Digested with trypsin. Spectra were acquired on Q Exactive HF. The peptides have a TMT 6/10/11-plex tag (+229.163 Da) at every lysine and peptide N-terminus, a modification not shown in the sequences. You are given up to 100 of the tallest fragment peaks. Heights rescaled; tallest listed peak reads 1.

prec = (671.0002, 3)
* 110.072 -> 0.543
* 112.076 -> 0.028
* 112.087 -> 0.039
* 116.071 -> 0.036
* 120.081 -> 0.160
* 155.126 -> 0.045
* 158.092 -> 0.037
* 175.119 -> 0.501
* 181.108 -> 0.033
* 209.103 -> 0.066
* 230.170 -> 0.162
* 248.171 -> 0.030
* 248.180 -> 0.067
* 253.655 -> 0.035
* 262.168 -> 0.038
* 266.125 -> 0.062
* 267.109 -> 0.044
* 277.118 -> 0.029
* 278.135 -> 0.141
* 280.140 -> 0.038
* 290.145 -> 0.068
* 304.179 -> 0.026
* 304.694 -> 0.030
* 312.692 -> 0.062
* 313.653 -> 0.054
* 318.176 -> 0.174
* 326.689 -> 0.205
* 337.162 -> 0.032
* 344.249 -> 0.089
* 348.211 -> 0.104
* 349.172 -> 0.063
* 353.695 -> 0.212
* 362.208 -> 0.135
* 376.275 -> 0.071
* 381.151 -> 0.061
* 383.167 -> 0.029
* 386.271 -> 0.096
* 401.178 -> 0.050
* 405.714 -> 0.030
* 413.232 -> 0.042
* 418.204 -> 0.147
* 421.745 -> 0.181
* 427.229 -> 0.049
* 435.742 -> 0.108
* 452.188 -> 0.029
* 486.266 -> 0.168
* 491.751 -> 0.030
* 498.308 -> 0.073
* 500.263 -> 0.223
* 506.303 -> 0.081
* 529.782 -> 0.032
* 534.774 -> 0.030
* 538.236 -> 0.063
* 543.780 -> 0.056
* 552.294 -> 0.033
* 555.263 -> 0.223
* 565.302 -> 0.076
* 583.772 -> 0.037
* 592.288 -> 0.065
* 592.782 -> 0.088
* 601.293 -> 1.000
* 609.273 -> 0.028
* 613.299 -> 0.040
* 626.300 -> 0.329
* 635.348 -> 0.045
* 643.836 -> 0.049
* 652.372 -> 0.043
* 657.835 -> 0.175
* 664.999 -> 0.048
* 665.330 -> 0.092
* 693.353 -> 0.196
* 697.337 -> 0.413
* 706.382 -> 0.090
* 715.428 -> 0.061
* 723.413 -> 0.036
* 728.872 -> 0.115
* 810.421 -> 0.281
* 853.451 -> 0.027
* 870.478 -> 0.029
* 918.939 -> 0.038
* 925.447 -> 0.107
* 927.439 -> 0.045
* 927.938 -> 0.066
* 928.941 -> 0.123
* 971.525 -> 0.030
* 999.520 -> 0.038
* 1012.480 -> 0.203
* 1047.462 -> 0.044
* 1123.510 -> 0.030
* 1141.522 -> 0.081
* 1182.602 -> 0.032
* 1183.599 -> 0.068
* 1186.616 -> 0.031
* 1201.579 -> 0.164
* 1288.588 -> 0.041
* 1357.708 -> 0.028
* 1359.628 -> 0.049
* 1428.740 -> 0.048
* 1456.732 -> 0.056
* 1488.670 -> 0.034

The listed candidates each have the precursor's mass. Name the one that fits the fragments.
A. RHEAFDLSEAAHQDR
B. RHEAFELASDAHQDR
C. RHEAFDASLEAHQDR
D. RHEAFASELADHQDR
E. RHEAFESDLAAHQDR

Answer: E

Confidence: 99%
Explained peaks: 175.119 -> y1, 290.145 -> y2, 418.204 -> y3, 555.263 -> y4, 278.135 -> y4 2+, 626.300 -> y5, 313.653 -> y5 2+, 697.337 -> y6, 349.172 -> y6 2+, 810.421 -> y7, 405.714 -> y7 2+, 925.447 -> y8, 1012.480 -> y9, 1141.522 -> y10, 1288.588 -> y11, 1359.628 -> y12, 1488.670 -> y13, 386.271 -> b1, 262.168 -> b2 2+, 652.372 -> b3, 326.689 -> b3 2+, 723.413 -> b4, 362.208 -> b4 2+, 870.478 -> b5, 435.742 -> b5 2+, 999.520 -> b6, 500.263 -> b6 2+, 543.780 -> b7 2+, 1201.579 -> b8, 601.293 -> b8 2+, 657.835 -> b9 2+, 693.353 -> b10 2+, 1456.732 -> b11, 728.872 -> b11 2+, 918.939 -> b14 2+, 158.092 -> y1-NH3, 401.178 -> y3-NH3, 538.236 -> y4-NH3, 609.273 -> y5-NH3, 1123.510 -> y10-H2O, 506.303 -> b2-NH3, 253.655 -> b2-NH3 2+, 635.348 -> b3-NH3, 318.176 -> b3-NH3 2+, 706.382 -> b4-NH3, 353.695 -> b4-NH3 2+, 853.451 -> b5-NH3, 427.229 -> b5-NH3 2+, 491.751 -> b6-NH3 2+, 534.774 -> b7-H2O 2+, 592.288 -> b8-H2O 2+, 592.782 -> b8-NH3 2+, 971.525 -> a6, 1428.740 -> a11, 664.999 -> precursor-H2O 3+, 665.330 -> precursor-NH3 3+, 181.108 -> internal-AH-CO, 209.103 -> internal-AH, 266.125 -> internal-HQ, 267.109 -> internal-HE, 277.118 -> internal-FE, 280.140 -> internal-AAH, 337.162 -> internal-AHQ, 381.151 -> internal-HQD, 452.188 -> internal-AHQD, 110.072 -> H immonium, 112.087 -> R-NH3 immonium, 120.081 -> F immonium, 230.170 -> cleaved tag